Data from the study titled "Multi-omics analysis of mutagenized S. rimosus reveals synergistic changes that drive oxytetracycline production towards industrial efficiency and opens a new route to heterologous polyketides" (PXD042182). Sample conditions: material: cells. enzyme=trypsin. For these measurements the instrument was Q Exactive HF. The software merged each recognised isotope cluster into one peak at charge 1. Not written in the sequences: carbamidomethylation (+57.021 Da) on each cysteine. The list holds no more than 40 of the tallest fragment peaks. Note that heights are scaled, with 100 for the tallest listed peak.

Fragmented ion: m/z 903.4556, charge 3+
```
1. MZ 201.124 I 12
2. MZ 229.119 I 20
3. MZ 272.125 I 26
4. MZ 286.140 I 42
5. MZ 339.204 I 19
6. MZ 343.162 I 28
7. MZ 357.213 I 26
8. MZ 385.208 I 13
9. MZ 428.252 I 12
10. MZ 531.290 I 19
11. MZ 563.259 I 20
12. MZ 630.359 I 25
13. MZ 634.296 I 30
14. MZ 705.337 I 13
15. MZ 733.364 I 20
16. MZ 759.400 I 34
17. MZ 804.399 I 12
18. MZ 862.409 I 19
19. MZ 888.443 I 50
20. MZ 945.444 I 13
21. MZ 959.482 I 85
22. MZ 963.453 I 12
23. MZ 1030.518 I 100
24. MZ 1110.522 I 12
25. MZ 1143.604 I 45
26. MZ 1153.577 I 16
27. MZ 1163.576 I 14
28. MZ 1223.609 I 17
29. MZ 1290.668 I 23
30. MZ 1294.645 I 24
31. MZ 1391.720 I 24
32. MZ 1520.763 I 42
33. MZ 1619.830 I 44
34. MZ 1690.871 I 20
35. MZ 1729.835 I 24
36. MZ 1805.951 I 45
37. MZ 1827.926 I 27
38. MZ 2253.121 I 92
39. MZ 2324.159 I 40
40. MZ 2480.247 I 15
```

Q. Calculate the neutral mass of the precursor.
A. 2707.345 Da, from (m/z − 1.00728) × 3.

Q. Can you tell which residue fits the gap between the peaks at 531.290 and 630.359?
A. Taking the difference yields 99.069, in agreement with valine (V), residue mass 99.068.

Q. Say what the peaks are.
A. {"1030.518": "y9", "2253.121": "y21", "959.482": "y8", "888.443": "y7", "1143.604": "y10", "1619.830": "y14", "1520.763": "y13", "286.140": "b3", "2324.159": "y22", "759.400": "y6", "343.162": "internal DGVA", "1827.926": "y16", "272.125": "internal DGV", "357.213": "a4", "630.359": "y5", "1391.720": "y12", "1290.668": "y11", "229.119": "b2", "1690.871": "y15", "563.259": "internal PADAAH", "339.204": "internal VAPA", "531.290": "y4", "1153.577": "b23^2+", "2480.247": "y24", "385.208": "b4", "201.124": "a2"}

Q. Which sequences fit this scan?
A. LDGVAPADAAHAVETFLAAEEVQVER
How sure: confident, 99%

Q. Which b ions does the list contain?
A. b2, b3, b4 and b23.

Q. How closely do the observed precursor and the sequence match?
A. Theoretical m/z = 903.4557, thus error = -0.1 ppm.

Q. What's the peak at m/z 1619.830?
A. The peak at m/z 1619.830 is assigned to y14, which represents the last 14 residues (VETFLAAEEVQVER), charge 1+.